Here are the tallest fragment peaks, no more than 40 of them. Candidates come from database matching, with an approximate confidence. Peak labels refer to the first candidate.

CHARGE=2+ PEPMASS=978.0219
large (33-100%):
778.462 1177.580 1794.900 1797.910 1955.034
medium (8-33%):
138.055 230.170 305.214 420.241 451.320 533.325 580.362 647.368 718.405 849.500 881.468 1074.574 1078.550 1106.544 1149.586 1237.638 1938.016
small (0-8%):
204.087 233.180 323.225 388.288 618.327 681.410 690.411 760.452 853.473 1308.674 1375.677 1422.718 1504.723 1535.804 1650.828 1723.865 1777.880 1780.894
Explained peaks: 451.320 -> y(1), 580.362 -> y(2), 681.410 -> y(3), 778.462 -> y(4), 849.500 -> y(5), 1074.574 -> y(8), 1237.638 -> y(9), 1308.674 -> y(10), 1422.718 -> y(11), 1535.804 -> y(12), 420.241 -> b(1), 533.325 -> b(2), 647.368 -> b(3), 718.405 -> b(4), 881.468 -> b(5), 1106.544 -> b(8), 1177.580 -> b(9), 1375.677 -> b(11), 1504.723 -> b(12), 760.452 -> y(4)-18, 690.411 -> a(4), 853.473 -> a(5), 1078.550 -> a(8), 1149.586 -> a(9), 1955.034 -> precursor, 305.214 -> whole tag
Proposed sequence: (+304.21)-DINAYN(-17.03)GAAPTEK(+304.21)
Est. probability: 70%
Other possibilities: another sequence or form, 30%

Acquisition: Species sampled: Rattus norvegicus. Sample conditions: material: hippocampus; time: aged (70 weeks old at start); tmt mix: ethanol gavage and water gavage rats; fraction: 23. Peptides were produced with trypsin as the protease. Instrument | Q Exactive HF.